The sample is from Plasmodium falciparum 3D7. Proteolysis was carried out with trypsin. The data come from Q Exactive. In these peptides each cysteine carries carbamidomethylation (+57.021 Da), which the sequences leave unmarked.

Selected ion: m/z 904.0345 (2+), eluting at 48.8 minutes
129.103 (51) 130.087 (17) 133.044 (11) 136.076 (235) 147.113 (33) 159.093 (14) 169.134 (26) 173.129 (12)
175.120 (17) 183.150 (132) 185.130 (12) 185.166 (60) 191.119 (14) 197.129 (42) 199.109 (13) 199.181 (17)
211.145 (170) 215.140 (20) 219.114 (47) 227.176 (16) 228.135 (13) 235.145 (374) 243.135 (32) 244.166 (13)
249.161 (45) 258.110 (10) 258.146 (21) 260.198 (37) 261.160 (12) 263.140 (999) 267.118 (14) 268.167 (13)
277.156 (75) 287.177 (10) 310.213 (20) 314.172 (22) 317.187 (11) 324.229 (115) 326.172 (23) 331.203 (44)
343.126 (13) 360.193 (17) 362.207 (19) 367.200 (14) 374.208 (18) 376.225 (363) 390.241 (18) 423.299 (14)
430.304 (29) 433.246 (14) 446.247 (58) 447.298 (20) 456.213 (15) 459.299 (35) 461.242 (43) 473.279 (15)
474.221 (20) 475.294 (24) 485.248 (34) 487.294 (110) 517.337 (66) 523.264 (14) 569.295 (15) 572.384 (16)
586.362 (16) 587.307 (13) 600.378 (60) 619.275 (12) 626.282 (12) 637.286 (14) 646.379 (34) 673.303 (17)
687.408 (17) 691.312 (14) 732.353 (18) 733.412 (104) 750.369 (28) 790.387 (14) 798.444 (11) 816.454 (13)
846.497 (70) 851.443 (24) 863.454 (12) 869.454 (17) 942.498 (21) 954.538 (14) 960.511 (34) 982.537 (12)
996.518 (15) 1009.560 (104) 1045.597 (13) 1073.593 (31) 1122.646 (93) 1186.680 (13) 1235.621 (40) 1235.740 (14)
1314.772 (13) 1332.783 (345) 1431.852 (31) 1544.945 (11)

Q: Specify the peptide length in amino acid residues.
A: The peptide is 16 residues long.

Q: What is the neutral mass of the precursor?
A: 1806.054 Da = 2 × (m/z − 1.00728).

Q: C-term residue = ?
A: Lysine, symbol K.

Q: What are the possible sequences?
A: VYIVPIIYISESGIIK
Confidence in the match: very strong, 99%
Alternatives: none in contention

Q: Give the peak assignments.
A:
y1-H2O 129.103
y1-NH3 130.087
Imm-Y 136.076
y1 147.113
int. VP-CO 169.134
int. PI-CO 183.150
int. VP 197.129
int. II-CO 199.181
int. PI 211.145
int. II 227.176
a2 235.145
int. YI-CO 249.161
int. SGI 258.146
y2 260.198
b2 263.140
int. YI 277.156
int. IVP 310.213
int. PII 324.229
b3 376.225
int. IIY 390.241
int. IVPI 423.299
y4 430.304
a4 447.298
int. YIVP 473.279
b4 475.294
int. PIIY 487.294
y5 517.337
int. PIIYI 600.378
y6 646.379
int. PIIYIS 687.408
y7 733.412
y8 846.497
y9 1009.560
y10 1122.646
y11 1235.740
y12-H2O 1314.772
y12 1332.783
y13 1431.852
y14 1544.945

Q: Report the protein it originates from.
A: PIN domain-containing protein (PF3D7_1225300, Q8I5G4), residues 279 to 294.

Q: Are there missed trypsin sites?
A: None present.

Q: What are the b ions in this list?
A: b2, b3 and b4.